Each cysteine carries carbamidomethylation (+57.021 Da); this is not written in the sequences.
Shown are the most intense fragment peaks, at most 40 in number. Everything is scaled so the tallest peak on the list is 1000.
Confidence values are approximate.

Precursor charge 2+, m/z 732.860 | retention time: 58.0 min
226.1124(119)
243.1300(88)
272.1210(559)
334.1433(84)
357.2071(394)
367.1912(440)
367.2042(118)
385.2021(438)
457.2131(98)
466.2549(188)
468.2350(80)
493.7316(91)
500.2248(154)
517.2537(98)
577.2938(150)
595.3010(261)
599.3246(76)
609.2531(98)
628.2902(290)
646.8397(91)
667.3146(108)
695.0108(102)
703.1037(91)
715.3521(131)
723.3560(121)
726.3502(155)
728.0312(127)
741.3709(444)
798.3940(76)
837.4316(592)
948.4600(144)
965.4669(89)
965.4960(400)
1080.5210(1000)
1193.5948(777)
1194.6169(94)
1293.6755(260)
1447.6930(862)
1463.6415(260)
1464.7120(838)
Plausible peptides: {"GDVIDQLEEVGYK": "99%"}
Chemical formula: C64H101N15O24; Explained intensity: 66%; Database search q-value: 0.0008; Neutral mass: 1463.705 Da; Specificity: one end was not made by the enzyme; Order taken from the database: G1-D2, G11-K13
Annotation: internal-LE (243.1300) | b3 (272.1210) | y3 (367.1912) | b4 (385.2021) | y4 (466.2549) | b5 (500.2248) | y5-H2O (577.2938) | y5 (595.3010) | b6 (628.2902) | y11^2 (646.8397) | b7-H2O (723.3560) | b7 (741.3709) | y7 (837.4316) | y8-NH3 (948.4600) | y8 (965.4960) | y9 (1080.5210) | y10 (1193.5948) | p (1464.7120)

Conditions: The peptides come from proteins digested with trypsin.